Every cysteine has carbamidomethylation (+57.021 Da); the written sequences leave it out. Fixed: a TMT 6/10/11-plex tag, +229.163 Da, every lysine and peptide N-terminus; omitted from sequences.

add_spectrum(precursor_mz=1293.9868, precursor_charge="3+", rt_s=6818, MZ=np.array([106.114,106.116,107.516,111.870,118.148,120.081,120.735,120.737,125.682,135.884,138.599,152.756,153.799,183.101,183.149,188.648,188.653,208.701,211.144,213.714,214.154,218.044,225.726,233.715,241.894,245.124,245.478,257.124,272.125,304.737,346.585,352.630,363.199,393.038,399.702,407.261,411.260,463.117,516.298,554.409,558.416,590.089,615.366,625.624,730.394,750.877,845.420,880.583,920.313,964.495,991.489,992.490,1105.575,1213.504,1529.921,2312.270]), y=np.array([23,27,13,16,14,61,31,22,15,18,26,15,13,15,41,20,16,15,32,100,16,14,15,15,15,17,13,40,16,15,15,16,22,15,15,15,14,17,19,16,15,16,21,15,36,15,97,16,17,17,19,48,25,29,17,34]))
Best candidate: AGSAVDDFIQQLVPLLSAGDVIIDGGNSEYQDTSR
Certainty: about even, 60%
Competing matches: something unlisted (about even, 40%)
Peaks accounted for:
| m/z | ion |
|---|---|
| 363.199 | y3 |
| 1213.504 | y11 |
| 516.298 | b4 |
| 615.366 | b5 |
| 730.394 | b6 |
| 845.420 | b7 |
| 992.490 | b8 |
| 1105.575 | b9 |
| 245.124 | y2-NH3 |
| 964.495 | a8 |
| 272.125 | internal-GDV |
| 411.260 | internal-PLLS |
| 120.081 | Imm-F |

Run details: The specimen is from Drosophila melanogaster. Recorded for this sample: material: whole embryos; time: 3-5 h after egg laying (post-MZT); extract: iPOND streptavidin pull-down of EdU-labelled nascent chromatin; multiplexed conditions: EdU pulse and thymidine chase replicates. The protease used was trypsin. The fragments were produced by HCD.